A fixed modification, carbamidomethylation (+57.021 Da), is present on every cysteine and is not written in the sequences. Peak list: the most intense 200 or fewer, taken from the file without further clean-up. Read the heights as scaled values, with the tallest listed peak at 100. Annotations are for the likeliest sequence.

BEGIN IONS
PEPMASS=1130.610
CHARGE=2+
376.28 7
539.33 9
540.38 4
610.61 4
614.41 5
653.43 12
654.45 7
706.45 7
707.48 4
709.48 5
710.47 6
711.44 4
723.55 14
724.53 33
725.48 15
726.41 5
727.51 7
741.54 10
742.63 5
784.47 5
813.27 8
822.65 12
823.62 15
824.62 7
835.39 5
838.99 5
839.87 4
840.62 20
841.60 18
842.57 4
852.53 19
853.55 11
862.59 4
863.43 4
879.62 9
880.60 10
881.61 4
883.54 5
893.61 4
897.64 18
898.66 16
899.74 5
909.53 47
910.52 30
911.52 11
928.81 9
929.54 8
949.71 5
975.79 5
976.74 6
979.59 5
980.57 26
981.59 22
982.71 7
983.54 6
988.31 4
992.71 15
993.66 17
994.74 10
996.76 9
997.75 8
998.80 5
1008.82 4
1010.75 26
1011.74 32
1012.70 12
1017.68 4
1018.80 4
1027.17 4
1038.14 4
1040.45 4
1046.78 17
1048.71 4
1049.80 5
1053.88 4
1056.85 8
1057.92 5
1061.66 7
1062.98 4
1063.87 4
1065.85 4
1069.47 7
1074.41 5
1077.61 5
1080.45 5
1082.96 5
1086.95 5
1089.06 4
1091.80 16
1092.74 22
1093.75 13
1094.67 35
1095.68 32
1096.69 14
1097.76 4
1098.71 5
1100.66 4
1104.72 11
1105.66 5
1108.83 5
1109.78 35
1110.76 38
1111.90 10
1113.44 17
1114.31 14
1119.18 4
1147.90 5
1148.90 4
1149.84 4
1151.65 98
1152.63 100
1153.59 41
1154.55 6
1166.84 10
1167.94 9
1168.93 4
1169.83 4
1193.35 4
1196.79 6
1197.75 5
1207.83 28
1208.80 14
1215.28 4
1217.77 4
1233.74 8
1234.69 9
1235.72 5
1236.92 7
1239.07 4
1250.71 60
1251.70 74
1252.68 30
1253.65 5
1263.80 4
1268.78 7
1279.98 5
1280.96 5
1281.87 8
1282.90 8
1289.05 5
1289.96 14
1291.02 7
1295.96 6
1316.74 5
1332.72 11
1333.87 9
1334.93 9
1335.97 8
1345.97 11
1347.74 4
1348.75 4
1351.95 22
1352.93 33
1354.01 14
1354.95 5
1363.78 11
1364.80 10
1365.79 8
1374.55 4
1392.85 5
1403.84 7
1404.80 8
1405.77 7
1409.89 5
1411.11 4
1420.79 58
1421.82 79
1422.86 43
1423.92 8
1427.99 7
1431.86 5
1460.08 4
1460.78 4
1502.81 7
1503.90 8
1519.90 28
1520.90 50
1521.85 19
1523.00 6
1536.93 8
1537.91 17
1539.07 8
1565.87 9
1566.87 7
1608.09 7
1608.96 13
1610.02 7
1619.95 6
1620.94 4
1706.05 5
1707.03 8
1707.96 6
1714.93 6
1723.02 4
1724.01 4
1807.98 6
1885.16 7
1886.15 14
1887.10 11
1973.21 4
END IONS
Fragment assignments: y4 (376.28); y5 +Y (539.33); y6 +N (653.43); y8 +QA (852.53); y9 +G (909.53); y10 +A (980.57); y11 +N (1094.67); y12 +G (1151.65); y13 +V (1250.71); y14 +I (1363.78); y15 +G (1420.79); y16 +V (1519.90); y18 +SV (1706.05); b7 (741.54); b8 +V (840.62); b9 +G (897.64); b10 +I (1010.75); b11 +V (1109.78); b12 +G (1166.84); b13 +N (1280.96); b14 +A (1351.95); b16 +GQ (1536.93); b17 +A (1608.09); b19 +NY (1885.16); y7-H2O (706.45); y11-NH3 (1077.61); y16-NH3 (1502.81); b7-H2O (723.55); b8-H2O (822.65); b8-NH3 (823.62); b9-H2O (879.62); b9-NH3 (880.60); b10-H2O (992.71); b10-NH3 (993.66); b11-H2O (1091.80); b11-NH3 (1092.74); b12-NH3 (1149.84); b13-NH3 (1263.80); b14-NH3 (1334.93); a6 (614.41); y7 or b7-NH3 (724.53); y5 13C (540.38); y6 13C (654.45); b7 13C (742.63); b8-NH3 13C (824.62); b9-NH3 13C (881.61); y9 13C (910.52); b10-NH3 13C (994.74); b11-NH3 13C (1093.75); b14-NH3 13C (1335.97); y14 13C (1364.80); y16-NH3 13C (1503.90)
Ranked matches: {"IINITSVVGIVGNAGQANYSAAK": "99%"}
Elemental formula: C99H166N28O32; Matched intensity: 37%; From protein: 3-oxoacyl-[acyl-carrier-protein] reductase (CHLRE_03g172000v5, Q84X75); Stretches of unproven order: I1-T5, S6-V7, S20-K23

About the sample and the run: The specimen is from Chlamydomonas reinhardtii. Experimental condition: run type: fraction series; strain: UTEX 2337 (cell wall-less); material: whole cells; extract: nuclear extract (CelLytic PN kit); method: size exclusion fractionation (BioSep-SEC-s4000), Orbitrap Fusion; fraction: 34. Protease used: trypsin. Expect fragment mass errors of up to 0.5 m/z.